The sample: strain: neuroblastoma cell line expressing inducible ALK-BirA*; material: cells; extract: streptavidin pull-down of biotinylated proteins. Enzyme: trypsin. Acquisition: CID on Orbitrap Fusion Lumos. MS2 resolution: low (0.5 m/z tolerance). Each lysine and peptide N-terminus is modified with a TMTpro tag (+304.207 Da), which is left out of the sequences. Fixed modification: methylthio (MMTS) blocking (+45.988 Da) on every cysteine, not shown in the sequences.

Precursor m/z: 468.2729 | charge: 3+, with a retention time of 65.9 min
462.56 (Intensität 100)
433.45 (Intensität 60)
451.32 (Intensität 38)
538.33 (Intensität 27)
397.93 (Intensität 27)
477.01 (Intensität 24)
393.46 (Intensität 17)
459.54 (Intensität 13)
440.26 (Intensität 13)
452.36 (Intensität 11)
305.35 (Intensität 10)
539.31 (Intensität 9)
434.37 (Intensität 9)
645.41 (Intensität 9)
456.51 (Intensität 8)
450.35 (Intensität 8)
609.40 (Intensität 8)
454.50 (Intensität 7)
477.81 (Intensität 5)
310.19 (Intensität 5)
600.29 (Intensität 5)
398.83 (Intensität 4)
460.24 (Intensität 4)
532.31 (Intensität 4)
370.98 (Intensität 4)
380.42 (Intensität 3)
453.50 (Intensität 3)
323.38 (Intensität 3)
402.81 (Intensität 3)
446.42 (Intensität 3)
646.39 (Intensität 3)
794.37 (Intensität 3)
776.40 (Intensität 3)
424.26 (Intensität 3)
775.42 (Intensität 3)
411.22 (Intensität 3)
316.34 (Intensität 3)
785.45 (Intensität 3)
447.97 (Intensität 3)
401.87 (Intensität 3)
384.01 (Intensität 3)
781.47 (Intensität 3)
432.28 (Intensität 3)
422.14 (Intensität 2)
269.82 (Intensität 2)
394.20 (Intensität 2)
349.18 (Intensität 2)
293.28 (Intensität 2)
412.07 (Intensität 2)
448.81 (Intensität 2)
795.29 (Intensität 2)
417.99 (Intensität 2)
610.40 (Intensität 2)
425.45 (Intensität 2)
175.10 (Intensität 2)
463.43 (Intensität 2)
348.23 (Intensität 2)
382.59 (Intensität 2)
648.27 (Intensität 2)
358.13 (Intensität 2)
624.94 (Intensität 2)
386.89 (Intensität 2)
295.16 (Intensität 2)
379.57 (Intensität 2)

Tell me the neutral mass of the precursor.
It is 1401.797 Da, since (m/z − 1.00728) × 3 gives that value.

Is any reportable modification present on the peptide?
No, none.

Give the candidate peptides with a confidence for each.
1. VQLCASK	highly likely

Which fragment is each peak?
451.32 (y1), 538.33 (y2), 609.40 (y3), 305.35 (y3 2+), 532.31 (b2), 645.41 (b3), 794.37 (b4), 397.93 (b4 2+), 433.45 (b5 2+), 477.01 (b6 2+), 462.56 (parent-H2O 3+), 452.36 (y1 iso1), 539.31 (y2 iso1), 610.40 (y3 iso1), 646.39 (b3 iso1)

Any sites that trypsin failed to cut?
There are none.

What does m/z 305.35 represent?
m/z 305.35 is y3 2+: the last 3 residues (ASK), charge 2+.

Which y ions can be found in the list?
y1, y2 and y3.